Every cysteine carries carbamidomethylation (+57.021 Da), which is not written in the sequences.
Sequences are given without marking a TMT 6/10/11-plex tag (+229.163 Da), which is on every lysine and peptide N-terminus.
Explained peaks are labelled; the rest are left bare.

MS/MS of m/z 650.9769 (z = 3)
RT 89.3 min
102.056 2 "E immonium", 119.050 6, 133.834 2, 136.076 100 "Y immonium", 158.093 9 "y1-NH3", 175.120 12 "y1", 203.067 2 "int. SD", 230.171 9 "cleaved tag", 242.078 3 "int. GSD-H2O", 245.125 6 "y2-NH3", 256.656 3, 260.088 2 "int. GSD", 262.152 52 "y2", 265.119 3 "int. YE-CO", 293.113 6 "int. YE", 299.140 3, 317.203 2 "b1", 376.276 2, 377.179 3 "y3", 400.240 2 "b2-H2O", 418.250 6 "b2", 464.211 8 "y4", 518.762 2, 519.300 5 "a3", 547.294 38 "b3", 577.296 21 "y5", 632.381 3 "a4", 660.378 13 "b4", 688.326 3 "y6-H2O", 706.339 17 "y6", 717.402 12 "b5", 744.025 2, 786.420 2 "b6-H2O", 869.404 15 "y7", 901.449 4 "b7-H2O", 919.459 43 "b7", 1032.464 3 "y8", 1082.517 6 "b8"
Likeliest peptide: STELGSDYYELSDSR (99%)
Mods: only the fixed ones; Molecular formula: C80[13C]4H128N19[15N]O33; Precursor error: +1.6 ppm; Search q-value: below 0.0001; Precursor neutral mass: 1949.909 Da; Order not shown by the fragments: S6-D7

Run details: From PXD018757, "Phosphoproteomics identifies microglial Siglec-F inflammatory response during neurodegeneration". This one is from Mus musculus. Recorded for this sample: method: TMT labelled, phosphopeptide enrichment, LC-MS/MS. Proteolysis was carried out with trypsin. Acquired with HCD fragmentation.